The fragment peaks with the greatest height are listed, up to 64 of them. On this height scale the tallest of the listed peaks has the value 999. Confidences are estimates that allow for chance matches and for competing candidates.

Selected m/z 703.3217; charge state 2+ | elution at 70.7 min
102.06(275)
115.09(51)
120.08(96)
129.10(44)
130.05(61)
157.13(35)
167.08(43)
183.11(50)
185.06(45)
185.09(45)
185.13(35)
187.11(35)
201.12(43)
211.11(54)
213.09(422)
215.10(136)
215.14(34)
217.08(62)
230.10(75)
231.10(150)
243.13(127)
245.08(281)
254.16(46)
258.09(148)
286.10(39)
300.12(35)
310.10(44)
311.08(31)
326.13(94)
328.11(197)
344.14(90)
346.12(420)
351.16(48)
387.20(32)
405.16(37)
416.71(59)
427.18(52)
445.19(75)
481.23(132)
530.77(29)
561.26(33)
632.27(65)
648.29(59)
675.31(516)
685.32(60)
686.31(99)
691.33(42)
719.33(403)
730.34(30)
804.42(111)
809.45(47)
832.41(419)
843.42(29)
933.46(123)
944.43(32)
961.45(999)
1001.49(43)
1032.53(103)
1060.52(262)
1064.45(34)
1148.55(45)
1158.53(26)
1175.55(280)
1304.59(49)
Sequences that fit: no confident match
Precursor neutral mass: 1404.629 Da

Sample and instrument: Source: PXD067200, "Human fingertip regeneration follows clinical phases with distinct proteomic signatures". This one is from Homo sapiens. Experimental condition: material: wound fluid; clinical group: fingertip amputation wound; treatment: silicone finger cap. enzyme=trypsin. The instrument in this experiment was Q Exactive HF.